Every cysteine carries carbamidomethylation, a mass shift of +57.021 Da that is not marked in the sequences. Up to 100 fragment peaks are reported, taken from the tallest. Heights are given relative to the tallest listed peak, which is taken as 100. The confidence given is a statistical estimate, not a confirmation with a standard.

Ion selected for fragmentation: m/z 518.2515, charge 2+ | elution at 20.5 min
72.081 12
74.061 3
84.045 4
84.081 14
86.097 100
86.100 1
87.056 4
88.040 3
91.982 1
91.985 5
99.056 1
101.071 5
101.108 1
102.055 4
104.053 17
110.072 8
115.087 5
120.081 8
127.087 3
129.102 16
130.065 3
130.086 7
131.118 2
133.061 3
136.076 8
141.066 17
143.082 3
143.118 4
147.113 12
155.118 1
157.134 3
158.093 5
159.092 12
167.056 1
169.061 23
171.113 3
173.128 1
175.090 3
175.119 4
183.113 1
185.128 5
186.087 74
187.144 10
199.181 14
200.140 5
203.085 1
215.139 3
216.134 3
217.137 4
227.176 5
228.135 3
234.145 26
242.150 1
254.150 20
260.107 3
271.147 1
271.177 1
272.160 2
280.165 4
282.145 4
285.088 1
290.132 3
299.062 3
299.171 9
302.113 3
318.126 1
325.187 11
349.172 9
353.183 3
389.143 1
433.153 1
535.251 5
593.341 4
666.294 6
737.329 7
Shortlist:
* ANLAMWDSK, very strong, 99%
Modifications: none | Formula: C45H70N12O14S | Precursor error: +2.8 ppm | Share of listed intensity explained: 66% | Cleavages seen: 7 of 8 | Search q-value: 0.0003 | Observed mass: 1034.488 Da
Labelled peaks:
K-NH3 immonium: 84.081
L/I immonium: 86.097
N immonium: 87.056
D immonium: 88.040
K immonium: 101.108
M immonium: 104.053
y1-H2O+: 129.102
y1-NH3+: 130.086
y1+: 147.113
internal LA-CO: 157.134
a2+: 158.093
W immonium: 159.092
b2-NH3+: 169.061
internal AM-CO: 175.090
internal LA: 185.128
b2+: 186.087
internal NL-CO: 200.140
internal AM: 203.085
y2-H2O+: 216.134
internal NL: 228.135
y2+: 234.145
a3+: 271.177
b3-NH3+: 282.145
internal MW-CO: 290.132
b3+: 299.171
internal WD: 302.113
internal MW: 318.126
y3+: 349.172
b4-NH3+: 353.183
internal WDS: 389.143
internal MWD: 433.153
y4+: 535.251
y5+: 666.294
y6+: 737.329

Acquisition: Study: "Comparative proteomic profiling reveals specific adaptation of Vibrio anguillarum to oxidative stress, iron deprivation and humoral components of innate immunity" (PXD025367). Biological source: Vibrio anguillarum. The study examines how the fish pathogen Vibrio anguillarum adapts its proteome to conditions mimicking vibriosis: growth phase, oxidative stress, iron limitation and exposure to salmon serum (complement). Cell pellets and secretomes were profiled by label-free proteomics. Proteins were subjected to digestion with trypsin. Precursors were fragmented using HCD; instrument: Q Exactive.